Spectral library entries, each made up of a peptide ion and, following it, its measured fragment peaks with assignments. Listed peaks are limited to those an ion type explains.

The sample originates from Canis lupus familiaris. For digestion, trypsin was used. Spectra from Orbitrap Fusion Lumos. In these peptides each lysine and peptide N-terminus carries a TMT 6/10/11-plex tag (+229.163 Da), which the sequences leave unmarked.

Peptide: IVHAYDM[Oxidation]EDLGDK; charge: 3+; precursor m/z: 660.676
    110.071, int 16 "imm. H"
    136.075, int 13 "imm. Y"
    230.170, int 58 "tag ion"
    263.070, int 5 "internal DM[Oxidation]"
    315.259, int 9 "a1"
    343.254, int 18 "b1"
    376.276, int 52 "y1"
    407.243, int 7 "b5++"
    442.323, int 51 "b2"
    491.303, int 12 "y2"
    538.277, int 9 "b7++"
    548.324, int 56 "y3"
    551.386, int 10 "a3"
    579.381, int 100 "b3"
    650.418, int 47 "b4"
    776.435, int 19 "y5"
    813.476, int 7 "b5"
    905.480, int 11 "y6"
    928.509, int 64 "b6"
    1103.544, int 5 "y8-CH4SO"
Conf.: very strong, 99%

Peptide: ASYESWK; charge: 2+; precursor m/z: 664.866
    136.076, int 3 "imm. Y"
    159.091, int 3 "imm. W"
    230.170, int 100 "tag ion"
    273.212, int 20 "a1"
    301.207, int 26 "b1"
    360.245, int 5 "a2"
    376.276, int 43 "y1"
    388.240, int 16 "b2"
    523.308, int 7 "a3"
    551.303, int 11 "b3"
    562.355, int 19 "y2"
    649.387, int 28 "y3"
    652.350, int 11 "a4"
    655.863, int 8 "precursor-H2O++"
    680.346, int 38 "b4"
    739.384, int 6 "a5"
    749.368, int 5 "b5-H2O"
    760.419, int 3 "y4-H2O"
    767.378, int 27 "b5"
    778.430, int 14 "y4"
    925.464, int 14 "a6"
    935.446, int 4 "b6-H2O"
    941.494, int 11 "y5"
    953.459, int 7 "b6"
    1028.526, int 31 "y6"
Conf.: very strong, 99%

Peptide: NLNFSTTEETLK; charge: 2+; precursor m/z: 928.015
    230.170, int 100 "tag ion"
    316.220, int 16 "a1"
    344.213, int 89 "b1"
    376.276, int 77 "y1"
    429.304, int 33 "a2"
    457.298, int 23 "b2"
    571.340, int 40 "b3"
    590.407, int 31 "y3"
    690.416, int 21 "a4"
    718.410, int 21 "b4"
    989.531, int 21 "b7-H2O"
Conf.: very strong, 99%